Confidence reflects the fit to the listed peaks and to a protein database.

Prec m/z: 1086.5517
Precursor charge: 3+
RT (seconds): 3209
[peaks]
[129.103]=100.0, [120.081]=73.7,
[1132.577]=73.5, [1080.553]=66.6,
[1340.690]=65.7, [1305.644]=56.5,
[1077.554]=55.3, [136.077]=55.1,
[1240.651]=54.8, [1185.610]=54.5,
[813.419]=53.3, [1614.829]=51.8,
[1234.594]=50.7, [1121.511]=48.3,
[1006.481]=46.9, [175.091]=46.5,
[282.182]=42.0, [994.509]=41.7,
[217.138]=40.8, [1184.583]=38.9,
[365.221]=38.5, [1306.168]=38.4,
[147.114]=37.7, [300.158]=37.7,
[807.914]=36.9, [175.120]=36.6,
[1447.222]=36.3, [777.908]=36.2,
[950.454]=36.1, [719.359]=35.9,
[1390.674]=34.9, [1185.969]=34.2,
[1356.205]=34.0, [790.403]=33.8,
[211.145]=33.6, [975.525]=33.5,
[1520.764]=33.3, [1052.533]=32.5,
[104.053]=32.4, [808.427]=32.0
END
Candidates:
  EGANPDRVIRELSELGLVAEDWGGDTIFAK	60%
  something else	40%
Peak annotations: 147.114 = y1; 365.221 = y3; 808.427 = y8; 994.509 = y9; 1132.577 = b21++; 1390.674 = b26++; 1447.222 = b27++; 1520.764 = b28++; 129.103 = y1-H2O; 790.403 = y8-H2O; 1080.553 = precursor-H2O+++; 300.158 = ELG internal; 120.081 = imm F

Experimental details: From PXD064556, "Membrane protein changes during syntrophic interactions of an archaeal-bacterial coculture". Species in the dataset: Nitratidesulfovibrio vulgaris str. Hildenborough and Methanococcus maripaludis S2. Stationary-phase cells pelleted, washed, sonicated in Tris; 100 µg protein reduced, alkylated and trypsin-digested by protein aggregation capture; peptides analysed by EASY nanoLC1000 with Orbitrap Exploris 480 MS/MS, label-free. Experimental condition: material: whole cells; medium: CCMA medium, anaerobic, 37 °C; time: stationary phase. The peptides result from digestion with trypsin. Spectra were recorded on Orbitrap Exploris 480 using HCD fragmentation.